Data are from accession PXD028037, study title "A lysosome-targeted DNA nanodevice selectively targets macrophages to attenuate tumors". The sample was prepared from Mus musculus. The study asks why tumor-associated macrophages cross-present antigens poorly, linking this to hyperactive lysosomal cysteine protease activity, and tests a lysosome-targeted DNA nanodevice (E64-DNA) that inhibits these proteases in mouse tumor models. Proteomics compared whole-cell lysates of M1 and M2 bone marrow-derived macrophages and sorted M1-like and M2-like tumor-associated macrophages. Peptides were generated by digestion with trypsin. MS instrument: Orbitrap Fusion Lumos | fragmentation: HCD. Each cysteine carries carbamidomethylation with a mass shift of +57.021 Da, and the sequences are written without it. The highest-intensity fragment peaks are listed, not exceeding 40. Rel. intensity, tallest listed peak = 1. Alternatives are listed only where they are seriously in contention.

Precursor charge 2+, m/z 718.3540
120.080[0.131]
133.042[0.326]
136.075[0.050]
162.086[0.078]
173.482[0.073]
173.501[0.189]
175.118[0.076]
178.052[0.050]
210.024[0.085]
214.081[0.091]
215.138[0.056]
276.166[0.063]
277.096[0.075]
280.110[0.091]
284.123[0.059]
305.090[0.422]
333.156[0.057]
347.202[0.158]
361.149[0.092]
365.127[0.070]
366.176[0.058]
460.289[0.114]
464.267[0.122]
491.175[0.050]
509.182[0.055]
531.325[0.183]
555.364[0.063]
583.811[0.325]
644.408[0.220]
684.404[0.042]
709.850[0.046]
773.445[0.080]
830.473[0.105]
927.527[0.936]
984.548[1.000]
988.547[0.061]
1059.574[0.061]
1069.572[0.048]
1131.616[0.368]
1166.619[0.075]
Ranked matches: {"SGCFGPGELALATR": "very strong, 99%"}
Mods: only the fixed ones | Chemical formula: C61H98N18O20S | Calculated mass: 1434.6925 Da | Mass error: +0.6 ppm | Share of listed intensity explained: 73% | Bonds covered: 11 of 13 | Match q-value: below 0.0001 | Protein match: Tumor necrosis factor alpha-induced protein 8-like protein 2 (Tnfaip8l2, Q9D8Y7) | Location: 76-89 | Measured neutral mass: 1434.693 Da | Residues the ladder does not order: S1-C3
Assigned peaks:
120.080[0.131] <imm. F>
133.042[0.326] <imm. C(cam)>
136.075[0.050] <n/a>
162.086[0.078] <n/a>
173.482[0.073] <n/a>
173.501[0.189] <n/a>
175.118[0.076] <y1>
178.052[0.050] <n/a>
210.024[0.085] <n/a>
214.081[0.091] <n/a>
215.138[0.056] <n/a>
276.166[0.063] <y2>
277.096[0.075] <a3>
280.110[0.091] <n/a>
284.123[0.059] <int(PGE)>
305.090[0.422] <b3>
333.156[0.057] <n/a>
347.202[0.158] <y3>
361.149[0.092] <n/a>
365.127[0.070] <int(GCF)>
366.176[0.058] <n/a>
460.289[0.114] <y4>
464.267[0.122] <y9²⁺>
491.175[0.050] <b5-H2O>
509.182[0.055] <b5>
531.325[0.183] <y5>
555.364[0.063] <n/a>
583.811[0.325] <n/a>
644.408[0.220] <y6>
684.404[0.042] <n/a>
709.850[0.046] <n/a>
773.445[0.080] <y7>
830.473[0.105] <y8>
927.527[0.936] <y9>
984.548[1.000] <y10>
988.547[0.061] <n/a>
1059.574[0.061] <n/a>
1069.572[0.048] <n/a>
1131.616[0.368] <y11>
1166.619[0.075] <n/a>